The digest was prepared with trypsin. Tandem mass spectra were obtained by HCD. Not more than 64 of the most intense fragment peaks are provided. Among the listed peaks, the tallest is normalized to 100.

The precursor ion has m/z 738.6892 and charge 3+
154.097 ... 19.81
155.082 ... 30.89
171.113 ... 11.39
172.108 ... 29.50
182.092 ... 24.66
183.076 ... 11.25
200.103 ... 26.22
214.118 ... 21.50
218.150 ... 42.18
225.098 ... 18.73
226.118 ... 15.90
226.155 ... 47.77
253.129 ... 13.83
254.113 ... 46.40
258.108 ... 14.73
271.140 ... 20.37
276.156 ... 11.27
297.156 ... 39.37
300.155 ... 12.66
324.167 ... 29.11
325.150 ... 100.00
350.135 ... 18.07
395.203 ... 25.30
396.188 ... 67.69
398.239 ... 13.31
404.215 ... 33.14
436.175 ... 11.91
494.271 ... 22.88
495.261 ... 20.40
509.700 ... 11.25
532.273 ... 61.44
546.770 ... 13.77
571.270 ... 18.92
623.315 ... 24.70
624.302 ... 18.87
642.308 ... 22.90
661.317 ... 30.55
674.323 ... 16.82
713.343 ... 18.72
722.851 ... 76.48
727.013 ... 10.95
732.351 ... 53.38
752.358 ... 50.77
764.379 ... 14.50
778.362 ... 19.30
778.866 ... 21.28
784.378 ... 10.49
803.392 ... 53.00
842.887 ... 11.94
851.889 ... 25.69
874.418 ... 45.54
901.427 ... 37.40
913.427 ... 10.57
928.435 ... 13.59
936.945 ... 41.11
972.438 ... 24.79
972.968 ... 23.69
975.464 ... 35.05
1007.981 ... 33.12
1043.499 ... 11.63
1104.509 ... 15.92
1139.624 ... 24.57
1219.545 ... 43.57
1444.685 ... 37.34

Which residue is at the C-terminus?
K = lysine.

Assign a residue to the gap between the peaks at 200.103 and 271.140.
Measured gap 71.037 versus residue mass 71.037: a match to alanine (A).

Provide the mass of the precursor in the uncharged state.
2213.046 Da, calculated as (m/z − 1.00728) × 3.

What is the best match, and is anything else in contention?
QAAAAVEEPKDETAAAEGAGEAK
Posterior probability: 99%
Could also be: none close

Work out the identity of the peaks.
int. AV (171.11) | a2 (172.11) | b2-18 (182.09) | b2-17 (183.08) | b2 (200.10) | int. AAA (214.12) | y2 (218.15) | int. PK (226.16) | b3-18 (253.13) | b3-17 (254.11) | int. AEG (258.11) | b3 (271.14) | int. AVE (300.16) | b4-18 (324.17) | b4-17 (325.15) | b5-18 (395.20) | b5-17 (396.19) | y4 (404.22) | b6-18 (494.27) | b6-17 (495.26) | y6 (532.27) | b11-18(2+) (546.77) | int. PKDET (571.27) | b7-18 (623.32) | b7-17 (624.30) | int. PKDETA (642.31) | y7 (661.32) | y14(2+) (674.32) | y15(2+) (722.85) | y8 (732.35) | b8-18 (752.36) | y16-18(2+) (778.36) | y16-18(2+)+i (778.87) | y9 (803.39) | y17-18(2+) (842.89) | y17(2+) (851.89) | y10 (874.42) | y18(2+) (901.43) | y19-17(2+) (928.44) | y19(2+) (936.95) | y11 (975.46) | y21(2+) (1007.98) | y22(2+) (1043.50) | y12 (1104.51) | y13 (1219.55) | y15 (1444.69)